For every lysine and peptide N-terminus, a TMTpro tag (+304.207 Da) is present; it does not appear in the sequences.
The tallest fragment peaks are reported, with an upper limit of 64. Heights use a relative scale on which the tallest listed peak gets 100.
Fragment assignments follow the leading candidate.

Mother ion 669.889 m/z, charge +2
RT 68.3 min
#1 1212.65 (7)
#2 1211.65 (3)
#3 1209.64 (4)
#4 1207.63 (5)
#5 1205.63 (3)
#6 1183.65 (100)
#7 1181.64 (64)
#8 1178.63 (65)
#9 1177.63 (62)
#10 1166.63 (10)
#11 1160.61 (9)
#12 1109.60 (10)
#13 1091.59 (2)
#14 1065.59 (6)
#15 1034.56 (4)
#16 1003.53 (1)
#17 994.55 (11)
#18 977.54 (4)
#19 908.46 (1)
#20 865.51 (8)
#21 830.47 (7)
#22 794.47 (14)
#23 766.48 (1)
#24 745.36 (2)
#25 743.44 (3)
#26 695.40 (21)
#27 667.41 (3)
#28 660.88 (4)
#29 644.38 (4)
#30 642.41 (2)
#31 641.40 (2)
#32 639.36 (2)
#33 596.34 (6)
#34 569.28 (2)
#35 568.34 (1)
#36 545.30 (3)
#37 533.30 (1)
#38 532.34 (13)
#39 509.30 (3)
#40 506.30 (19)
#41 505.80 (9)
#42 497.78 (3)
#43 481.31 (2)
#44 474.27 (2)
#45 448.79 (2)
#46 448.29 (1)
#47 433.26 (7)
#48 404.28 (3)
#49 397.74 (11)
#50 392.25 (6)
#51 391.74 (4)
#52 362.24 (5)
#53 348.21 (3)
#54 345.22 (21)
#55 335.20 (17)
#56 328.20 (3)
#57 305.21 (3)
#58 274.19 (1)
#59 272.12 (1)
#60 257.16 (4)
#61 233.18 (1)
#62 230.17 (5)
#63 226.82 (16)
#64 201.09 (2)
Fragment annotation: 274.19 [y(2) +VR] | 345.22 [y(3) +A] | 474.27 [y(4) +E] | 545.30 [y(5) +A] | 644.38 [y(6) +V] | 743.44 [y(7) +V] | 830.47 [y(8) +S] | 977.54 [y(9) +F] | 362.24 [b(1) +G] | 509.30 [b(2) +F] | 596.34 [b(3) +S] | 695.40 [b(4) +V] | 794.47 [b(5) +V] | 865.51 [b(6) +A] | 994.55 [b(7) +E] | 1065.59 [b(8) +A] | 257.16 [y(2)-17] | 328.20 [y(3)-17] | 481.31 [a(2)] | 568.34 [a(3)] | 667.41 [a(4)] | 766.48 [a(5)] | 660.88 [p-18^2] | 272.12 [AEA internal] | 305.21 [whole tag]
Putative IDs:
* GFSVVAEAVR	99%
Formula: C54[13C]7H100N14[15N]2O17
Matched intensity: 23%
Cleavages seen: 8 of 9
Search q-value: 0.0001
Protein match: Methyl-accepting chemotaxis protein (trg, Q6MJZ4)
Taxon: Bdellovibrio bacteriovorus
Residues whose order the peaks leave open: V9-R10

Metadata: Organism of origin: Bdellovibrio bacteriovorus HD100. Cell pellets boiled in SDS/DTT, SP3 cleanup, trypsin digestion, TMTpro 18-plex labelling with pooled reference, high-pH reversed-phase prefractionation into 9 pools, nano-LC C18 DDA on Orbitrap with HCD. Sample details: strain: HD100 and K-12 MG1655; material: cell pellet; genotype: wild type; medium: Ca/HEPES buffer. Digestion enzyme: trypsin. The instrument in this experiment was Orbitrap Fusion Lumos.